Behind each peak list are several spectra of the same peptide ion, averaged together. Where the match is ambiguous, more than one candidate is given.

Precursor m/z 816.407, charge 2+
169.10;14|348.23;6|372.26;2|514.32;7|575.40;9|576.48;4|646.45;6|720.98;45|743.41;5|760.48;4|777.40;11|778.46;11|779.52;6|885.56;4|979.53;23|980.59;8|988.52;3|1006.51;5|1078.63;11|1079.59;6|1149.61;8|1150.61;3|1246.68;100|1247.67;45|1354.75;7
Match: TANVPAVMDSAAAASGAK
Certainty: fairly high
Calculated monoisotopic mass: 1630.7985 Da
Share of listed intensity explained: 63%
Residues the ladder does not order: T1-V4, M8-S10, A12-K18
Peak labels:
169.10;14 (unknown)|348.23;6 (unknown)|372.26;2 (unknown)|514.32;7 (unknown)|575.40;9 (y(7))|576.48;4 (y(7) M+1)|646.45;6 (y(8))|720.98;45 (unknown)|743.41;5 (unknown)|760.48;4 (unknown)|777.40;11 (unknown)|778.46;11 (unknown)|779.52;6 (unknown)|885.56;4 (unknown)|979.53;23 (y(11))|980.59;8 (y(11) M+1)|988.52;3 (unknown)|1006.51;5 (unknown)|1078.63;11 (y(12))|1079.59;6 (y(12) M+1)|1149.61;8 (y(13))|1150.61;3 (y(13) M+1)|1246.68;100 (y(14))|1247.67;45 (y(14) M+1)|1354.75;7 (unknown)

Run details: Sample species: Zea mays. Fragmentation used: HCD. Fragment tolerance: 0.5 m/z.